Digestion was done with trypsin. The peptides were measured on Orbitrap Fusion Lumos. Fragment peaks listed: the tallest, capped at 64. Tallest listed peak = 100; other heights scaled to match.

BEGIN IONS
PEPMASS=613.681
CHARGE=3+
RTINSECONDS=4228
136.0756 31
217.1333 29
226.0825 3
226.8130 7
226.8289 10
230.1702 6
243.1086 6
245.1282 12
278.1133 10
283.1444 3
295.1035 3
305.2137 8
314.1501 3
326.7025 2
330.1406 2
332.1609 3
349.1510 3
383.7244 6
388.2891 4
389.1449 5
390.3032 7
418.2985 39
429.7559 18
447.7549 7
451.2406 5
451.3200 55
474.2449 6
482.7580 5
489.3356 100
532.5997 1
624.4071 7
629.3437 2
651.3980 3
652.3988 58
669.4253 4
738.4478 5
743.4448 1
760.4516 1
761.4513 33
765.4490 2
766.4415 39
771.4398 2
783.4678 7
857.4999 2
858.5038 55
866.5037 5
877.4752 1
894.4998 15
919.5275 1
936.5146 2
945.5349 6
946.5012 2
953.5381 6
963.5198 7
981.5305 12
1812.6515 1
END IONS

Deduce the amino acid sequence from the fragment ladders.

At charge 3+, a precursor m/z of 613.681 gives a neutral mass of 1838.021 Da.

y ions, from the C-terminus, starting at water plus a proton (19.018):
y1 451.3200: +432.3022 = K(+304.21)
y3 761.4513: +310.1313 = perhaps F + Y (order unknown)
y4 858.5038: +97.0525 = P
y5 945.5349: +87.0311 = S
From the final y ion to the full peptide (MH+): 893.49 = an unread stretch

Reading from the N-terminal end, the b series starts at a proton (1.007):
b1 418.2985: +417.2912 = L/I with the terminal +304.21
b2 489.3356: +71.0371 = A
b3 652.3988: +163.0632 = Y
b4 766.4415: +114.0427 = N
b5 894.4998: +128.0583 = Q
b6 981.5305: +87.0307 = S

From these steps alone: (tmtpro)-LAYNQSP{310.1313}K(tmtpro). Read L as L or I.

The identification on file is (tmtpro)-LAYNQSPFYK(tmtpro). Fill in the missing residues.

- FY: calculated 310.132, observed 310.1313
Calculated mass 1838.022 Da; observed 1838.021 Da.

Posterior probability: 0.99
Peak assignments: 136.0756 is imm(Y), 217.1333 is internal-PF-CO, 243.1086 is internal-NQ, 245.1282 is internal-PF, 278.1133 is internal-YN, 305.2137 is whole tag, 314.1501 is internal-SPF-H2O, 330.1406 is internal-NQS, 332.1609 is internal-SPF, 349.1510 is internal-AYN, 390.3032 is a(1), 418.2985 is b(1), 429.7559 is y(4)++, 451.3200 is y(1), 489.3356 is b(2), 624.4071 is a(3), 652.3988 is b(3), 738.4478 is a(4), 743.4448 is y(3)-H2O, 761.4513 is y(3), 766.4415 is b(4), 858.5038 is y(4), 866.5037 is a(5), 877.4752 is b(5)-NH3, 894.4998 is b(5), 945.5349 is y(5), 953.5381 is a(6), 963.5198 is b(6)-H2O, 981.5305 is b(6)